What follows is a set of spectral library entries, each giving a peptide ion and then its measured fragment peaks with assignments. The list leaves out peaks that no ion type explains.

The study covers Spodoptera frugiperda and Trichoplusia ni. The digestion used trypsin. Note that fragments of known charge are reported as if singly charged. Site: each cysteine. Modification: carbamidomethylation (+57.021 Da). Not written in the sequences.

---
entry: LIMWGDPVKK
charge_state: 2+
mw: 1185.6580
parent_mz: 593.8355
x: [129.1025, 130.0865, 147.1129, 159.0916, 169.1336, 197.1290, 199.1808, 217.1368, 227.1757, 245.1318, 275.2079, 290.1323, 318.1273, 325.2240, 358.2153, 369.1778, 471.3295, 490.1742, 537.2943, 586.3585, 643.3782, 829.4583, 960.4981, 1073.5822]
i: [6, 4, 7, 3, 2, 2, 45, 2, 30, 1, 5, 8, 5, 5, 4, 2, 31, 4, 3, 2, 27, 55, 100, 6]
annotation: ["y1-18", "y1-17", "y1", "W immonium", "int. PV-28", "int. PV", "a2", "int. IM-28", "b2", "int. IM", "y2", "int. MW-28", "int. MW", "int. PVK", "b3", "int. GDPV", "y4", "int. MWGD", "y9(2+)", "y5", "y6", "y7", "y8", "y9"]
Conf.: near certain

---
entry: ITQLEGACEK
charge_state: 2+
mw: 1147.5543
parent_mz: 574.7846
x: [129.1024, 147.1133, 187.1442, 197.1286, 212.1034, 215.1386, 230.1149, 258.1418, 276.1566, 290.0799, 325.1875, 338.1425, 343.1995, 436.1835, 467.7225, 507.2272, 509.7350, 518.2466, 564.2449, 675.2759, 693.2865, 788.3614, 806.3709, 916.4183, 917.4033, 934.4294, 1035.4836]
i: [7, 3, 30, 19, 2, 16, 20, 2, 7, 2, 20, 2, 11, 20, 2, 8, 3, 7, 62, 14, 65, 4, 100, 40, 37, 40, 38]
annotation: ["y1-18", "y1", "a2", "b2-18", "int. TQ-18", "b2", "int. TQ", "y2-18", "y2", "int. CE", "b3-18", "y6-18(2+)", "b3", "y3", "y8(2+)", "y4", "y9-17(2+)", "y9(2+)", "y5", "y6-18", "y6", "y7-18", "y7", "y8-18", "y8-17", "y8", "y9"]
Conf.: near certain

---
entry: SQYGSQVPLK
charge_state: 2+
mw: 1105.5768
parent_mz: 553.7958
x: [129.1024, 130.0865, 136.0758, 147.1129, 183.1493, 188.1032, 197.1284, 198.0874, 199.0715, 200.1393, 211.1442, 216.0980, 221.0920, 228.1345, 242.1861, 255.1089, 260.1969, 273.1193, 308.1237, 315.1665, 339.2388, 357.2496, 372.1879, 379.1593, 408.1889, 418.1726, 419.1589, 436.1832, 456.3181, 567.3521, 584.3795, 671.4073, 728.4303, 873.4755, 891.4932, 1001.5410, 1002.5259]
i: [10, 7, 16, 25, 12, 5, 1, 6, 12, 1, 12, 73, 4, 1, 1, 4, 10, 11, 2, 1, 4, 100, 6, 2, 1, 6, 2, 8, 9, 2, 2, 6, 24, 2, 27, 3, 3]
annotation: ["y1-18", "y1-17", "Y immonium", "y1", "int. PL-28", "a2", "int. VP", "b2-18", "b2-17", "int. QV-28", "int. PL", "b2", "int. YG", "int. QV", "y2-18", "int. GSQ-18", "y2", "int. GSQ", "int. YGS", "int. SQV", "y3-18", "y3", "int. GSQV", "b3", "a4", "b4-18", "b4-17", "b4", "y4", "y5-17", "y5", "y6", "y7", "y8-18", "y8", "y9-18", "y9-17"]
Conf.: near certain

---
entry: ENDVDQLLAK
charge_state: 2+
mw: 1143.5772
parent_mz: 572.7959
x: [129.1026, 130.0866, 147.1130, 200.1396, 216.0977, 218.1503, 226.0826, 227.0662, 230.0780, 244.0931, 331.2342, 341.1095, 343.1632, 357.1775, 359.1204, 440.1755, 444.3187, 458.1873, 470.2629, 555.2028, 555.3558, 670.3821, 683.2667, 687.4048, 786.4738, 901.4997, 1015.5515]
i: [10, 5, 14, 3, 4, 27, 27, 4, 3, 15, 22, 33, 3, 18, 7, 8, 15, 3, 6, 6, 7, 6, 3, 100, 26, 39, 3]
annotation: ["y1-18", "y1-17", "y1", "y2-18", "a2", "y2", "b2-18", "b2-17", "int. ND", "b2", "y3", "b3-18", "int. VDQ", "int. DQL", "b3", "b4-18", "y4", "b4", "int. DQLL", "b5-18", "y5-17", "y6-17", "b6-18", "y6", "y7", "y8", "y9"]
Conf.: near certain

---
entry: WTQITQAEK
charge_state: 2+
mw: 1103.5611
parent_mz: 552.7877
x: [129.1026, 130.0857, 147.1132, 159.0920, 215.1391, 230.1138, 258.1440, 260.1392, 276.1564, 288.1337, 347.1940, 399.1650, 400.2220, 475.2512, 576.3026, 689.3859, 799.4353, 800.4109, 817.4432, 918.4913]
i: [49, 20, 86, 95, 29, 9, 12, 10, 20, 25, 25, 11, 9, 11, 69, 70, 21, 36, 66, 100]
annotation: ["y1-18", "y1-17", "y1", "W immonium", "int. IT", "int. TQ", "y2-18", "a2", "y2", "b2", "y3", "b3-17", "y7-18(2+)", "y4", "y5", "y6", "y7-18", "y7-17", "y7", "y8"]
Conf.: near certain